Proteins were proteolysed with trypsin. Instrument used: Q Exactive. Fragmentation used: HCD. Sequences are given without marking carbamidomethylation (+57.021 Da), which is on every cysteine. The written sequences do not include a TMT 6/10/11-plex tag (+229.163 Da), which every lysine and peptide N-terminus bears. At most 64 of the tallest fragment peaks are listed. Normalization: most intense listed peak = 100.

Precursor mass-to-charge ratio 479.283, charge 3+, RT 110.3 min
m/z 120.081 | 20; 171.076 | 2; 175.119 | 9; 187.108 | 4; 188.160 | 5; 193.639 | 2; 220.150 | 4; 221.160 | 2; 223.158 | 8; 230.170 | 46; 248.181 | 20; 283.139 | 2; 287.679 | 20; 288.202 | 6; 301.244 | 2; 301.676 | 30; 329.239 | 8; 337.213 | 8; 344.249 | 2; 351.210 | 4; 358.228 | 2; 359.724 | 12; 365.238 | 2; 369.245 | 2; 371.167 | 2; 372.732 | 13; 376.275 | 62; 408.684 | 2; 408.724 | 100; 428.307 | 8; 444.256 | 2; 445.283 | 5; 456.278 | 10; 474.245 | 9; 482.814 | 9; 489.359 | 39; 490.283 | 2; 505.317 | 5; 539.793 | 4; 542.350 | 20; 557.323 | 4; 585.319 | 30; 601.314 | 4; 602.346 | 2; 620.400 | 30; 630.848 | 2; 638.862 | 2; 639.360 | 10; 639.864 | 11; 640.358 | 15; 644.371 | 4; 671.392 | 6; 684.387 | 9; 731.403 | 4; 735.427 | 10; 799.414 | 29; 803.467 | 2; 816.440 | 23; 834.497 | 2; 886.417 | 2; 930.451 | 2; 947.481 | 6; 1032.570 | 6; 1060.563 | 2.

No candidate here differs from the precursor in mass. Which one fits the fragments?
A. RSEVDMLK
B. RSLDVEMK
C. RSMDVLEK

Candidate A: RSEVDMLK.

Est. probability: 0.99
Matched peaks: 408.724 b5^2, 376.275 y1, 230.170 intact tag, 489.359 y2, 301.676 b3^2, 620.400 y3, 585.319 b3-NH3, 799.414 b5-NH3, 816.440 b5, 456.278 b2-NH3, 735.427 y4, 474.245 b6^2, 684.387 b4-NH3, 1032.570 a7, 947.481 b6, 351.210 b4^2, 834.497 y5, 930.451 b6-NH3, 193.639 b1^2, 602.346 b3, 1060.563 b7